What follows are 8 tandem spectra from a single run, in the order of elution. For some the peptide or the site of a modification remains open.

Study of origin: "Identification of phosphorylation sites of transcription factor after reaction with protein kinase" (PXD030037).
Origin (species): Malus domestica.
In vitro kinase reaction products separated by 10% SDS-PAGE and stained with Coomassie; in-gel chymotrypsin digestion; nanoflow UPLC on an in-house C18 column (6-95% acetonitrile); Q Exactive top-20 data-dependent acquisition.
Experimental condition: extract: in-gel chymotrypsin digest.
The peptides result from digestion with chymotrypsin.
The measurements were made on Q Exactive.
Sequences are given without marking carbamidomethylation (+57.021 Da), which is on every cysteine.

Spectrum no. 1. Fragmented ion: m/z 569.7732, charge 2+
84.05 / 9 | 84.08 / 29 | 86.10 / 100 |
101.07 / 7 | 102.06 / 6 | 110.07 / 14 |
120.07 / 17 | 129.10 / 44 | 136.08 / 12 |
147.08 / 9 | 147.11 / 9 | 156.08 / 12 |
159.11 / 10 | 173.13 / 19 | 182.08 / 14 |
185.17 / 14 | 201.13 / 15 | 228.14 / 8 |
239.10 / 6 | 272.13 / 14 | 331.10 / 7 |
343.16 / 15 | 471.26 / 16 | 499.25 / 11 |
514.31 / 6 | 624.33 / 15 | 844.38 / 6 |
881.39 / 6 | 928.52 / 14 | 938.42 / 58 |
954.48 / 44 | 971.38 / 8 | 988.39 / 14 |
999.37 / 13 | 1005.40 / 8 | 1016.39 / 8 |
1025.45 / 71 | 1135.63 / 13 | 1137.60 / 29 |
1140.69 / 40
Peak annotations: imm L/I 86.10; y13 1025.45; y12 938.42; a2 173.13; b2 201.13; y1 182.08; imm Y 136.08; y11 881.39; y2 239.10
Proposed peptide: ISGGGSRGGGGGGY
Match probability: 90%
Intensity explained: 39%
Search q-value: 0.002

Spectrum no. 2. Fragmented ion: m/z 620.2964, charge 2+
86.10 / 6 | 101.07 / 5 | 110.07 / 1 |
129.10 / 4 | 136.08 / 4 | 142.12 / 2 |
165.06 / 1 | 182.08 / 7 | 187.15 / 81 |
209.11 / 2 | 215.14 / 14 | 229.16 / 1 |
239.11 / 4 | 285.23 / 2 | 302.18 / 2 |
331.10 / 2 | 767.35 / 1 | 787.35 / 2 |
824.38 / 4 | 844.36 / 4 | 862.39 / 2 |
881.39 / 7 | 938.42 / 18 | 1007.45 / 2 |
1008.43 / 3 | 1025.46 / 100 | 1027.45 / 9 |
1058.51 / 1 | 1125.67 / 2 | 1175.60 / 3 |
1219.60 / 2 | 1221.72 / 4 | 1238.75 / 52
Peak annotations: y13 1025.46; a2 187.15; y12 938.42; b2 215.14; y11 881.39; y1 182.08; imm L/I 86.10; y2 239.11; y10 824.38; imm Y 136.08; y13-NH3 1008.43; y13-H2O 1007.45; b3 302.18; b14 1058.51; y9 767.35
Proposed peptide: TISGGGSRGGGGGGY
Match probability: 99%
Intensity explained: 72%
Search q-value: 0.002

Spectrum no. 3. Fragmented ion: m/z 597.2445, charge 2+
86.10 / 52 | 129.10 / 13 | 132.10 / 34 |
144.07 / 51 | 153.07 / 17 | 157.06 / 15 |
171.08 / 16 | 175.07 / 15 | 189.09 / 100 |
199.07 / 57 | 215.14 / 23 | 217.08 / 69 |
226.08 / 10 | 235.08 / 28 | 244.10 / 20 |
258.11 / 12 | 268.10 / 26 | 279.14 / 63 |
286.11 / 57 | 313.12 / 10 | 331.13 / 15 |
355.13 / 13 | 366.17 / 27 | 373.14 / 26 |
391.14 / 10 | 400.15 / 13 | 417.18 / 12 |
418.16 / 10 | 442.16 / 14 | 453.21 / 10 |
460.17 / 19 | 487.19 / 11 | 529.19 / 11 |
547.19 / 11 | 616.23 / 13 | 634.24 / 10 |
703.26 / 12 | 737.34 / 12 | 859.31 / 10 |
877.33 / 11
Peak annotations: a2 189.09; b2 217.08; y2 279.14; b3-H2O 286.11; b2-H2O 199.07; imm L/I 86.10; y1 132.10; SM[Oxidation] internal 235.08; y3 366.17; b4-H2O 373.14; y2-CH4SO 215.14; b5-H2O 460.17; SS internal 175.07; SS-H2O internal 157.06; y8-CH4SO 737.34; y4 453.21; b7-H2O 634.24
Proposed peptide: DTSSSSSSSSM[Oxidation]L picked at isotope +2
Match probability: 90%
Intensity explained: 65%

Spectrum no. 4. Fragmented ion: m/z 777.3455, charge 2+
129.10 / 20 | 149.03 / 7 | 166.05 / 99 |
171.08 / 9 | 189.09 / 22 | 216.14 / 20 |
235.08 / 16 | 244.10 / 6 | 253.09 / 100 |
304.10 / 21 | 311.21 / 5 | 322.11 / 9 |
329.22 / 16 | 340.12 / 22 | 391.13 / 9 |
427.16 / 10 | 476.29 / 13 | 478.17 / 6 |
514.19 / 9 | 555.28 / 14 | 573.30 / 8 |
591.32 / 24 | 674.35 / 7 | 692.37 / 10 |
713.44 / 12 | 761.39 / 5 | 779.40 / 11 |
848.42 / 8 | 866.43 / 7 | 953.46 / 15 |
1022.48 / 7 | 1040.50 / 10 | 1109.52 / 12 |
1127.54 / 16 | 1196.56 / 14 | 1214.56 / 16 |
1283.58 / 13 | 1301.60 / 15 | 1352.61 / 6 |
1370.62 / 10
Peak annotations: y2 253.09; y1 166.05; b5 591.32; y2-CH4SO 189.09; y3 340.12; b2 216.14; b3 329.22; b11 1127.54; b12 1214.56; y2-H2O 235.08; b13 1301.60; b9 953.46; b12-H2O 1196.56; b13-H2O 1283.58; b4 476.29; b11-H2O 1109.52; b7 779.40; b10 1040.50; b14-H2O 1370.62; y4 427.16; b6 692.37; y3-H2O 322.11; y5 514.19; b8-H2O 848.42; b6-H2O 674.35; b8 866.43; b10-H2O 1022.48; b7-H2O 761.39; b3-H2O 311.21
Proposed peptide: SKIFDTSSSSSSSSM[Oxidation]
Match probability: 99%
Intensity explained: 82%
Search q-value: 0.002

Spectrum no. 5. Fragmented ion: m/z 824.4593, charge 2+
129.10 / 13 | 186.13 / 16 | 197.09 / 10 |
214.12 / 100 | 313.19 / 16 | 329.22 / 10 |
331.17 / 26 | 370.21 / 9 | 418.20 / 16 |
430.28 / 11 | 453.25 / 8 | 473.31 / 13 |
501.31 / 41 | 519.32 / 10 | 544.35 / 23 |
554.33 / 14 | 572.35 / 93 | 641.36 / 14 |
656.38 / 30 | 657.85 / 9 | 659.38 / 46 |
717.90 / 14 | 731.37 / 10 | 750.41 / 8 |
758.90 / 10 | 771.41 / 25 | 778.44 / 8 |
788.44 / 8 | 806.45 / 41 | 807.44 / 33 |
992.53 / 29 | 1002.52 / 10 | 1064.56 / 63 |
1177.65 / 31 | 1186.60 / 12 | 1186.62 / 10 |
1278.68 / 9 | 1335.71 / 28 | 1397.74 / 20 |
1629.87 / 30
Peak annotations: b2 214.12; y10 1064.56; y5-H2O 501.31; y11 1177.65; y6 656.38; b10 992.53; y13 1335.71; y7 771.41; b14-H2O 1397.74; a2 186.13; b3 313.19; y14^2+ 717.90; b7 641.36; b12 1186.60; y5 519.32; b15^2+ 758.90; b2-NH3 197.09; y12 1278.68; b13^2+ 657.85; b4 370.21; b5-H2O 453.25
Proposed peptide: VNVGTIGHVDHGKTTL
Match probability: 99%
Intensity explained: 54%
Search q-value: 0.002

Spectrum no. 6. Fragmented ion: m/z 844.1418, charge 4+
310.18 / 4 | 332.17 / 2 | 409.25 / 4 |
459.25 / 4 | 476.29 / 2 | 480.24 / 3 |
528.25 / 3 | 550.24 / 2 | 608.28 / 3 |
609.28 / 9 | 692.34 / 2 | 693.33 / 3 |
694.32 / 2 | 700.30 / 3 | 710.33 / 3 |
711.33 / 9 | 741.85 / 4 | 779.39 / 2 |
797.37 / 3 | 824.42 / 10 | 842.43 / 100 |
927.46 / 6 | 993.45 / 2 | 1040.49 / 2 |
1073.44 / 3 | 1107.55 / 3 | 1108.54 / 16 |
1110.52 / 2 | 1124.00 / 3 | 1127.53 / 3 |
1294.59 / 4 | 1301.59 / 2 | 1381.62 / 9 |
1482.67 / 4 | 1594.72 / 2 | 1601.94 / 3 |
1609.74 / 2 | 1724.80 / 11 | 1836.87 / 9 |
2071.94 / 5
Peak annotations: y9 1108.54; y12 1381.62; y13 1482.67; y2 310.18; y13^2+ 741.85; y3 409.25; y11 1294.59; b11 1127.53; PSERN[Deamidated]D internal 700.30; y20^2+ 1124.00; b10 1040.49; b4 476.29; y17^2+ 993.45; b7 779.39; b13 1301.59
Proposed peptide: SKIFDTSSSSSSSSM[Oxidation]LNQ[Deamidated]TSGEPSERN[Deamidated]DVKY
Match probability: 35%
Other possibilities: SKIFDTSSSSSSSSM[Oxidation]LNQTSGEPSERN[Deamidated]DVKY picked at isotope +1 - 25%; SKIFDTSSSSSSSSM[Oxidation]LN[Deamidated]QTSGEPSERN[Deamidated]DVKY - 25%

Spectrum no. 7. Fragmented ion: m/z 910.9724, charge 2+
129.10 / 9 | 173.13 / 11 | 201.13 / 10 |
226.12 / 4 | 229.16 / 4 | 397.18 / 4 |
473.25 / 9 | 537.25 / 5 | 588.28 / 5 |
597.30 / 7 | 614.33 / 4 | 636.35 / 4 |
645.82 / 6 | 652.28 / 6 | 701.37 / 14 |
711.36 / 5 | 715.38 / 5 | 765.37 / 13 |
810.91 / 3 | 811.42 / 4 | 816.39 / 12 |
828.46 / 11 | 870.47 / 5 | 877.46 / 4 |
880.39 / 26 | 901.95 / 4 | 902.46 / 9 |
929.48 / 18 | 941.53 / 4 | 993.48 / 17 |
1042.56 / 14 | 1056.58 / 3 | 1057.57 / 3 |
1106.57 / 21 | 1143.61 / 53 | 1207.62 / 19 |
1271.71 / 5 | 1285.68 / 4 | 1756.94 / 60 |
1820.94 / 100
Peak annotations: p 1820.94; y10-CH4SO 1143.61; y7 880.39; y9 1106.57; y10 1207.62; y8-CH4SO 929.48; y8 993.48; y9-CH4SO 1042.56; y6 765.37; y7-CH4SO 816.39; b8 828.46; a2 173.13; b2 201.13; p-NH3^2+ 902.46; y4-CH4SO 473.25; b6-NH3 597.30; y5 652.28; y11-CH4SO 1271.71; b7 715.38; y4 537.25; y5-CH4SO 588.28; b8-NH3 811.42; b6 614.33; b9 941.53; p-H2O^2+ 901.95; b10 1056.58; y14^2+ 810.91
Proposed peptide: TVGNNKTLLDIDNTRM[Oxidation]
Match probability: 99%
Intensity explained: 76%
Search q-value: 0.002

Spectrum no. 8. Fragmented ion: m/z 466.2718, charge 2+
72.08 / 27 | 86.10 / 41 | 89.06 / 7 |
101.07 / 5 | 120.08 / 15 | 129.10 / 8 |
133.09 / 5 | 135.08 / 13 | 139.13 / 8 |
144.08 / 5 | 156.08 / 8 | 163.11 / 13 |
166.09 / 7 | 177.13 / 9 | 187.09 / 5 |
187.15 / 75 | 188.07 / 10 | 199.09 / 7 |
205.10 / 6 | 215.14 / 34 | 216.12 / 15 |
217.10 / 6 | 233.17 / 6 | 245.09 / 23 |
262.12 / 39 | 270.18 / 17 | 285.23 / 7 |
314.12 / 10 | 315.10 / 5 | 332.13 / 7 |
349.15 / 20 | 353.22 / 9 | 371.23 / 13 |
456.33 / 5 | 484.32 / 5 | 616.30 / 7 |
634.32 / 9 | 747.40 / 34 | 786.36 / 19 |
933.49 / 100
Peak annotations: a2 187.15; imm L/I 86.10; y2 262.12; b2 215.14; imm V 72.08; y3 349.15; LVG internal 270.18; b4 371.23; b4-H2O 353.22; b5 484.32
Proposed peptide: TLVGIVSWG
Match probability: 99%
Intensity explained: 42%
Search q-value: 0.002